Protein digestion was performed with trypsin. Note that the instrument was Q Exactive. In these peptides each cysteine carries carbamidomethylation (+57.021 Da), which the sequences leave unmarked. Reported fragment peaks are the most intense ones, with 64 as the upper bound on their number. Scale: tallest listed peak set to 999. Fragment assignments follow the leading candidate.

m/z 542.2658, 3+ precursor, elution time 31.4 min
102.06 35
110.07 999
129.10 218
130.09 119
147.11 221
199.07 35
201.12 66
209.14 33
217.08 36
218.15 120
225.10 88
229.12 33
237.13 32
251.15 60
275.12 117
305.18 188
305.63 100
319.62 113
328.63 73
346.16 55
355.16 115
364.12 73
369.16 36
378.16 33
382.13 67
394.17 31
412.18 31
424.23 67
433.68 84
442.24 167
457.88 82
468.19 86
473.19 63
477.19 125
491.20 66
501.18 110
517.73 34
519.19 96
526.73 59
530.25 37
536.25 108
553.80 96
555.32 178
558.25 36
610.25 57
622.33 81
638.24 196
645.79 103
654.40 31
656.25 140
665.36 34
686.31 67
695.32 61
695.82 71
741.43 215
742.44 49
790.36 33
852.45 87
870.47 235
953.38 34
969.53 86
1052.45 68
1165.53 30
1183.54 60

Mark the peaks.
147.11: y1+
218.15: y2+
305.18: y3+
442.24: y4+
555.32: y5+
654.40: y6+
741.43: y7+
870.47: y8+
969.53: y9+
553.80: y10++
622.33: y11++
382.13: b3+
519.19: b4+
656.25: b5+
328.63: b5++
378.16: b6++
1183.54: b10+
129.10: y1-H2O+
130.09: y1-NH3+
201.12: y2-NH3+
424.23: y4-H2O+
852.45: y8-H2O+
364.12: b3-H2O+
501.18: b4-H2O+
638.24: b5-H2O+
319.62: b5-H2O++
369.16: b6-H2O++
433.68: b7-H2O++
953.38: b8-H2O+
477.19: b8-H2O++
1052.45: b9-H2O+
526.73: b9-H2O++
1165.53: b10-H2O+
695.32: b12-H2O++
102.06: a1+
217.08: a2+
491.20: a4+
209.14: int(HV-CO)
225.10: int(HS)
229.12: int(VE)
237.13: int(HV)
251.15: int(LH)
275.12: int(HH)
412.18: int(HHH)
110.07: imm H
695.82: b12-H2O++ isotope

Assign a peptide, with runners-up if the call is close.
* EDHHHVESVLHSAK: 0.99

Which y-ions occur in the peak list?
y1, y2, y3, y4, y5, y6, y7, y8, y9, y10 and y11.

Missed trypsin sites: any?
Zero missed sites.

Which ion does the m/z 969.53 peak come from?
mz=969.53; ion=y9+; description=the last 9 residues (VESVLHSAK), charge 1+